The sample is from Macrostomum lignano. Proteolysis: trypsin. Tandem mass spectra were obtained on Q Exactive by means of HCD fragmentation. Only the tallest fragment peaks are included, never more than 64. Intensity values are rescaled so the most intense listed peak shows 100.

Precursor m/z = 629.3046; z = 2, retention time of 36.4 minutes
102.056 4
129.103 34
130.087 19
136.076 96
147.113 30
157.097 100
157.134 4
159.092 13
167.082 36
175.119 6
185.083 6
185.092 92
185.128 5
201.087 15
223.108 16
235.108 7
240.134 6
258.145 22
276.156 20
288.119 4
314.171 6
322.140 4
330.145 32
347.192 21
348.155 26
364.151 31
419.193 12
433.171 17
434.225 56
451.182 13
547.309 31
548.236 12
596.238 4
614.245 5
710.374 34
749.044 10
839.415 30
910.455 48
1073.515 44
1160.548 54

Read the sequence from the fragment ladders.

The 2+ precursor at m/z 629.3046 corresponds to a neutral mass of 1256.595 Da.

The y ions, taken from the C-terminus, build up from water plus a proton (19.018):
y1 147.113: +128.095 = K
y2 276.156: +129.043 = E
y3 347.192: +71.036 = A
y4 434.225: +87.033 = S
y5 547.309: +113.084 = L/I
y6 710.374: +163.065 = Y
y7 839.415: +129.041 = E
y8 910.455: +71.040 = A
y9 1073.515: +163.060 = Y
y10 1160.548: +87.033 = S
Whole peptide (MH+) minus the last y ion: 97.05 = P

The b series is read from the N-terminus and starts from a proton (1.007):
b2 185.092: +184.085 = a gap that could be P + S
b3 348.155: +163.063 = Y
b4 419.193: +71.038 = A
b5 548.236: +129.043 = E

Peptide match PSYAEYLSAEK; calc. mass 1256.592 Da. The mass differences alone cannot distinguish L from I.

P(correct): 99%
Peak identities:
| m/z | ion |
|---|---|
| 102.056 | E immonium |
| 129.103 | y1-H2O+ |
| 130.087 | y1-NH3+ |
| 136.076 | Y immonium |
| 147.113 | y1+ |
| 157.097 | a2+ |
| 167.082 | b2-H2O+ |
| 185.092 | b2+ |
| 201.087 | AE internal |
| 235.108 | YA internal |
| 258.145 | y2-H2O+ |
| 276.156 | y2+ |
| 288.119 | SAE internal |
| 322.140 | SYA internal |
| 330.145 | b3-H2O+ |
| 347.192 | y3+ |
| 348.155 | b3+ |
| 364.151 | YAE internal |
| 419.193 | b4+ |
| 434.225 | y4+ |
| 451.182 | SYAE internal |
| 547.309 | y5+ |
| 548.236 | b5+ |
| 710.374 | y6+ |
| 839.415 | y7+ |
| 910.455 | y8+ |
| 1073.515 | y9+ |
| 1160.548 | y10+ |